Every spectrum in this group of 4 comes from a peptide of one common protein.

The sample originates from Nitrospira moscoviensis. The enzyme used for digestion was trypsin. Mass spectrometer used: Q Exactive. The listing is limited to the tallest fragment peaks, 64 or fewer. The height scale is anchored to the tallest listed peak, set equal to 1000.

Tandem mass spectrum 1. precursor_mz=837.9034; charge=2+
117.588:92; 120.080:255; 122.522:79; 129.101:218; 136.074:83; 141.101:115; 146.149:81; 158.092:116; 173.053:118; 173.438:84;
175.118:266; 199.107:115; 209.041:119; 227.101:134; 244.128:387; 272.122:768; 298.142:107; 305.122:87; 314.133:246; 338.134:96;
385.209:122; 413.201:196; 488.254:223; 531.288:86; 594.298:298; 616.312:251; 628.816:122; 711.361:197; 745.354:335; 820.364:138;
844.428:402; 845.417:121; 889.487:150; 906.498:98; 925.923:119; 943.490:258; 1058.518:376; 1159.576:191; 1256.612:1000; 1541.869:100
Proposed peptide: DGVFPTDVVEQGQGAR, 99%
Assignments: {"175.118": "y1", "488.254": "y5", "616.312": "y6", "745.354": "y7", "844.428": "y8", "943.490": "y9", "1058.518": "y10", "1256.612": "y12", "628.816": "y12 2+", "173.053": "b2", "272.122": "b3", "158.092": "y1-NH3", "244.128": "a3", "199.107": "internal-PT", "314.133": "internal-PTD", "413.201": "internal-PTDV", "120.080": "imm F"}

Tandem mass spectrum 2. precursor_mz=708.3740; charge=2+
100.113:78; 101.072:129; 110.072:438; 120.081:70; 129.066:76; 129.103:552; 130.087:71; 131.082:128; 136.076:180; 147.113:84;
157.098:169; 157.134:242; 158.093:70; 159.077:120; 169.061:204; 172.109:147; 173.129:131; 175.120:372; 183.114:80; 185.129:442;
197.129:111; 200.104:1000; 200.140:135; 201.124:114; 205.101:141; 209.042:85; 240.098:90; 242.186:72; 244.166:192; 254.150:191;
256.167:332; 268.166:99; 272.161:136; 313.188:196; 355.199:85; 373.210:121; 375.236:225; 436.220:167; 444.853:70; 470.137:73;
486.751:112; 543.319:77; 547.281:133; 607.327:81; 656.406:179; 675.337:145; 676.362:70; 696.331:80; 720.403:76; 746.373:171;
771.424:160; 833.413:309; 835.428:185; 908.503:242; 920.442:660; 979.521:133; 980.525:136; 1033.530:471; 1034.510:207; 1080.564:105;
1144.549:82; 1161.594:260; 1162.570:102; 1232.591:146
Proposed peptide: ASLTAHDLALM[+15.9949]TR, 99%
Assignments: {"175.120": "y1", "607.327": "y5", "720.403": "y6", "835.428": "y7", "486.751": "y8 2+", "159.077": "b2", "272.161": "b3", "373.210": "b4", "696.331": "b7", "158.093": "y1-NH3", "656.406": "y6-CH4SO", "908.503": "y8-CH4SO", "254.150": "b3-H2O", "355.199": "b4-H2O", "131.082": "a2", "244.166": "a3", "110.072": "imm H"}

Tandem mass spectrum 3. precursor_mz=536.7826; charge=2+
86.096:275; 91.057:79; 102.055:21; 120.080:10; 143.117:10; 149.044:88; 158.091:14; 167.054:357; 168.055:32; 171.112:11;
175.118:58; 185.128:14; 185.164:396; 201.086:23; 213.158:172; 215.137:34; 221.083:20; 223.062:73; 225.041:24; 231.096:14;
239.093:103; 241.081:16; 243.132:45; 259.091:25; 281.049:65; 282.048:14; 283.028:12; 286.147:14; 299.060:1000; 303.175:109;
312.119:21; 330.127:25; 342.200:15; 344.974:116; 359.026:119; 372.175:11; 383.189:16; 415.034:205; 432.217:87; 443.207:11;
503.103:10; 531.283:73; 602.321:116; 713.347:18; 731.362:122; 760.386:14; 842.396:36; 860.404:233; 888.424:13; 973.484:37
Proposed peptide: VLEEAVEGAR, 99%
Assignments: {"175.118": "y1", "303.175": "y3", "432.217": "y4", "531.283": "y5", "602.321": "y6", "731.362": "y7", "860.404": "y8", "973.484": "y9", "213.158": "b2", "342.200": "b3", "158.091": "y1-NH3", "286.147": "y3-NH3", "713.347": "y7-H2O", "842.396": "y8-H2O", "185.164": "a2", "143.117": "internal-AV-CO", "171.112": "internal-AV", "201.086": "internal-EA", "215.137": "internal-LE-CO", "231.096": "internal-EE-CO", "241.081": "internal-EE-H2O", "243.132": "internal-LE", "259.091": "internal-EE", "312.119": "internal-EEA-H2O", "330.127": "internal-EEA", "372.175": "internal-LEE", "443.207": "internal-LEEA", "86.096": "imm L/I", "102.055": "imm E"}

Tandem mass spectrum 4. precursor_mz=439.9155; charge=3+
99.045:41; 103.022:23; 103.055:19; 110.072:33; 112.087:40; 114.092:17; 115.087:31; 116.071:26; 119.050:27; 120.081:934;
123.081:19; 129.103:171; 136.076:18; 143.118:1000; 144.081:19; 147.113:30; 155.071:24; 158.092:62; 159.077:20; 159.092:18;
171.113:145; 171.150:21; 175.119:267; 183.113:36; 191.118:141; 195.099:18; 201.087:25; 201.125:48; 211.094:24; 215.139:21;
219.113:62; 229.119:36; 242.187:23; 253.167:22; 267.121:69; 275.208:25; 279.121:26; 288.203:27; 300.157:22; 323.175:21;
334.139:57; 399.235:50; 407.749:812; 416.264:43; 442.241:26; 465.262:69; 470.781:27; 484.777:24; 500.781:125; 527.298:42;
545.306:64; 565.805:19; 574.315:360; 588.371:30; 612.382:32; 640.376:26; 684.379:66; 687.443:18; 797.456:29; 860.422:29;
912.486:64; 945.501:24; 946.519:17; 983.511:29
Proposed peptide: GLFADIREQIR, 99%
Assignments: {"175.119": "y1", "288.203": "y2", "416.264": "y3", "545.306": "y4", "407.749": "y6 2+", "465.262": "y7 2+", "500.781": "y8 2+", "574.315": "y9 2+", "171.113": "b2", "158.092": "y1-NH3", "399.235": "y3-NH3", "527.298": "y4-H2O", "684.379": "y5-NH3", "797.456": "y6-NH3", "912.486": "y7-NH3", "565.805": "y9-NH3 2+", "143.118": "a2", "191.118": "internal-FA-CO", "201.125": "internal-DI-CO", "219.113": "internal-FA", "229.119": "internal-DI", "300.157": "internal-ADI", "334.139": "internal-FAD", "112.087": "imm R-NH3", "120.081": "imm F"}

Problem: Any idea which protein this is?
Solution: General secretion pathway protein F (gspF, A0A0K2GC48).

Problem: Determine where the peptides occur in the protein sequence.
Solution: DGVFPTDVVEQGQGAR (35-50), ASLTAHDLALMTR (66-78), GLFADIREQIR (108-118), VLEEAVEGAR (308-317).

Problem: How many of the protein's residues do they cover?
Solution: Of the 410 residues in the protein, the peptides cover 50, or 12%.